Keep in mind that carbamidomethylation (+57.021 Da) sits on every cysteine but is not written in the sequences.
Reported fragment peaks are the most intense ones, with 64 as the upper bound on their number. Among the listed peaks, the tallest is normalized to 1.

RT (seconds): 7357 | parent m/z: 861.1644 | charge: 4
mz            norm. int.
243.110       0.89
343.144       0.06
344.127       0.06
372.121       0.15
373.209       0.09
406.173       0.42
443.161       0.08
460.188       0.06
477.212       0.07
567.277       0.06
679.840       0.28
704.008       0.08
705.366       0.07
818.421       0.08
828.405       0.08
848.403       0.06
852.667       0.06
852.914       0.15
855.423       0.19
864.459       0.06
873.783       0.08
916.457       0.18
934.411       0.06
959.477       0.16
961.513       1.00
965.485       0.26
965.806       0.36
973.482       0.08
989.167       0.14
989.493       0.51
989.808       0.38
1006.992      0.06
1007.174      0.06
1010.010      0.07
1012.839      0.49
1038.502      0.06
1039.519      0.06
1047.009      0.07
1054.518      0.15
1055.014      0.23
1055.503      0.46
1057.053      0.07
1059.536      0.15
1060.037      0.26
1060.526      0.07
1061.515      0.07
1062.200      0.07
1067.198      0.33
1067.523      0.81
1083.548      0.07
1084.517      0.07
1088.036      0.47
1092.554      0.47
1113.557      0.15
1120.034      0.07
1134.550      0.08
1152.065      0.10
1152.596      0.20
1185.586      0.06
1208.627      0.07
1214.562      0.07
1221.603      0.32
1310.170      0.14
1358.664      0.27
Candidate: NQYAAFESDLKGPASEVYLHEMPGGQFTNLK [99%]
Mods: none | Chemical formula: C154H229N39O49S | Bond coverage: 16 of 30 | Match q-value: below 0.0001 | Observed mass: 3440.628 Da | Order taken from the database: N1-Q2, E7-D9, P13-L19, G24-F27, T28-N29, L30-K31
Labelled peaks: 961.513 (y9) | 243.110 (b2) | 1012.839 (y28+++) | 1088.036 (y20++) | 1092.554 (y10) | 406.173 (b3) | 989.808 (b27+++) | 1067.198 (y29+++) | 1221.603 (y11) | 679.840 (y12++) | 1358.664 (y12) | 965.485 (y26+++) | 1060.037 (y19++ M+1) | 916.457 (y25+++) | 1059.536 (y19++) | 989.167 (y27+++) | 1152.065 (y21++) | 1061.515 (b29+++) | 477.212 (b4) | 1208.627 (y22++) | 343.144 (int MPGG) | 460.188 (b4-NH3) | 864.459 (y8)

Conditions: Enzyme used for proteolysis: trypsin. MS/MS acquired on Q Exactive.